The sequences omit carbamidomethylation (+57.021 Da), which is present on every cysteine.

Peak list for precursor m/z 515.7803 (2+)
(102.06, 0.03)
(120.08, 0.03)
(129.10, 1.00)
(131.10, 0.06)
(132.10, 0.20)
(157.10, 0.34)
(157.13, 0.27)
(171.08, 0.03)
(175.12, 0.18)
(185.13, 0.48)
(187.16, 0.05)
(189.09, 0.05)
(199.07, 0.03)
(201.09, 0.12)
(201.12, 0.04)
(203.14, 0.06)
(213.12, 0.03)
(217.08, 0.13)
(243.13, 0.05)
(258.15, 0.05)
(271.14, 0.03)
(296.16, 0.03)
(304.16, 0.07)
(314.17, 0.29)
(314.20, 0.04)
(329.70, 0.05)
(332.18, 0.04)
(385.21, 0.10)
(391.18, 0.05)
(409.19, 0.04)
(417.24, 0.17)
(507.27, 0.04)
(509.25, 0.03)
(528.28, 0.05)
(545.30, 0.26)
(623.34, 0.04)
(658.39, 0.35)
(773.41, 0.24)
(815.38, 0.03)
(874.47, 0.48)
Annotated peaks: 129.10 = a2, 874.47 = y7, 658.39 = y5, 157.10 = b2, 545.30 = y4, 773.41 = y6, 175.12 = y1, 417.24 = y3, 217.08 = int(TD), 304.16 = y2, 243.13 = int(LE), 329.70 = y5^2, 189.09 = int(TD-CO), 528.28 = y4-NH3, 258.15 = b3, 201.12 = int(VT), 199.07 = int(TD-H2O), 102.06 = Imm-E
What it could be:
  GVTDLQLER 99%
Modified residues: none | Monoisotopic mass: 1029.5455 Da | Precursor mass error: +0.6 ppm | Share of listed intensity explained: 63% | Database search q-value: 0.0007 | Protein match: Tubulin beta chain (Tub4, A9SJR1) | Position in protein: 38-46 | Organism: Physcomitrium patens | Precursor neutral mass: 1029.546 Da | Order taken from the database: G1-V2

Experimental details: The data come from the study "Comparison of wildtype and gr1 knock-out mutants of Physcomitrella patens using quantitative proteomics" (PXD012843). The sample was obtained from Physcomitrium patens. 15N metabolic labelling of protonema, mill homogenisation, SDS extraction, FASP tryptic digestion; nanoLC C18 50 cm gradient on Q Exactive Plus, positive mode, top-12 HCD data-dependent acquisition. Experimental condition: material: protonema; treatment: high light; time: 1 h; mixed genotypes: wild type background (plastid roGFP2 sensor line) and gr1 knockout. Proteolytic enzyme: trypsin. Tandem mass spectra were obtained by HCD.